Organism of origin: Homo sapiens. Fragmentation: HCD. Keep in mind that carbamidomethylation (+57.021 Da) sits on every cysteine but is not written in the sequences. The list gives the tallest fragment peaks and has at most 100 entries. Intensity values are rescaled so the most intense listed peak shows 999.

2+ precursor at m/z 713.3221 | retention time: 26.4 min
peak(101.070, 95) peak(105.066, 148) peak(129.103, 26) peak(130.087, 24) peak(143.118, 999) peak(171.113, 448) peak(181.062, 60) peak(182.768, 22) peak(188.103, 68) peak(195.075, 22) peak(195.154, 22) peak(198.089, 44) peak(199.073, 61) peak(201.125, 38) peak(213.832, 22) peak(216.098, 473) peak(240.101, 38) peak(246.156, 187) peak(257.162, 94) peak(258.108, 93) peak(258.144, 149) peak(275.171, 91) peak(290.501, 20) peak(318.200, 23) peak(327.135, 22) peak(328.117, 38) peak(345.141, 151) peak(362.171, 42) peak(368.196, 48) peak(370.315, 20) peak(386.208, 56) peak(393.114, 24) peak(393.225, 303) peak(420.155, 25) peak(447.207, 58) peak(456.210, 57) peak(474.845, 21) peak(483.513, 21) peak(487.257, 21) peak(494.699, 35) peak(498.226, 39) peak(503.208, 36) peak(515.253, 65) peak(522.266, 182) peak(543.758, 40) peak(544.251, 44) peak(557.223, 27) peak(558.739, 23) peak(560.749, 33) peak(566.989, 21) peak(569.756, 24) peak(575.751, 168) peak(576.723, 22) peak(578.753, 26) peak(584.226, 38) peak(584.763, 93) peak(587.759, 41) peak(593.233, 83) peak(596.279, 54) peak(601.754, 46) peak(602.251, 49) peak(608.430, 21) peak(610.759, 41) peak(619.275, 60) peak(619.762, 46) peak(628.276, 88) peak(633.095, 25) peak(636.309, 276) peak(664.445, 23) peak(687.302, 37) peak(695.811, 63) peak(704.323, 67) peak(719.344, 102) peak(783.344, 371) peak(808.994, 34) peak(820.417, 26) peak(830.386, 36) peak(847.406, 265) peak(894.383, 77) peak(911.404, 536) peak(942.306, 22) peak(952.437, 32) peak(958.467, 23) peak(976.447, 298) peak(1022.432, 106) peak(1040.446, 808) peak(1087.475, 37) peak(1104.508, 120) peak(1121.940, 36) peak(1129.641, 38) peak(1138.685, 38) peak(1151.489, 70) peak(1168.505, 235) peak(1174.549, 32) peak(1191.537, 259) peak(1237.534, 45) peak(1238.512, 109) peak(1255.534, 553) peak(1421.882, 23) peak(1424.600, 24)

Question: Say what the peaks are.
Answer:
| m/z | ion |
|---|---|
| 246.156 | y2+ +RA |
| 393.225 | y3+ +F |
| 522.266 | y4+ +E |
| 636.309 | y5+ +N |
| 783.344 | y6+ +M(ox) |
| 911.404 | y7+ +Q |
| 456.210 | y7++ |
| 1040.446 | y8+ +E |
| 1168.505 | y9+ +Q |
| 584.763 | y9++ |
| 1255.534 | y10+ +S |
| 628.276 | y10++ |
| 171.113 | b2+ +GI |
| 258.144 | b3+ +S |
| 386.208 | b4+ +Q |
| 515.253 | b5+ +E |
| 619.275 | y5-NH3+ |
| 719.344 | y6-CH4SO+ |
| 847.406 | y7-CH4SO+ |
| 894.383 | y7-NH3+ |
| 447.207 | y7-H2O++ |
| 976.447 | y8-CH4SO+ |
| 1022.432 | y8-H2O+ |
| 1104.508 | y9-CH4SO+ |
| 1151.489 | y9-NH3+ |
| 575.751 | y9-H2O++ |
| 1191.537 | y10-CH4SO+ |
| 1237.534 | y10-H2O+ |
| 1238.512 | y10-NH3+ |
| 619.762 | y10-NH3++ |
| 368.196 | b4-H2O+ |
| 498.226 | b5-NH3+ |
| 143.118 | a2+ |
| 704.323 | parent-H2O++ |
| 188.103 | SQ-CO internal |
| 198.089 | SQ-H2O internal |
| 201.125 | IS internal |
| 216.098 | SQ internal |
| 258.108 | QE internal |
| 345.141 | SQE internal |
| 101.070 | Imm-Q |

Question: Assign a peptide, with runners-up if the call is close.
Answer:
1. GISQEQM(ox)NEFRA (99%)

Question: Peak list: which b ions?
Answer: b2, b3, b4 and b5.

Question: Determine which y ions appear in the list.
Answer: y2, y3, y4, y5, y6, y7, y8, y9 and y10.

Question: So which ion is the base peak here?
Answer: Ion a2+ is the peak at m/z 143.118: the first 2 residues (GI), charge 1+, minus CO.

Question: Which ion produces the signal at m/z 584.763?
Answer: m/z 584.763 represents y9++, namely the last 9 residues (QEQMNEFRA), charge 2+.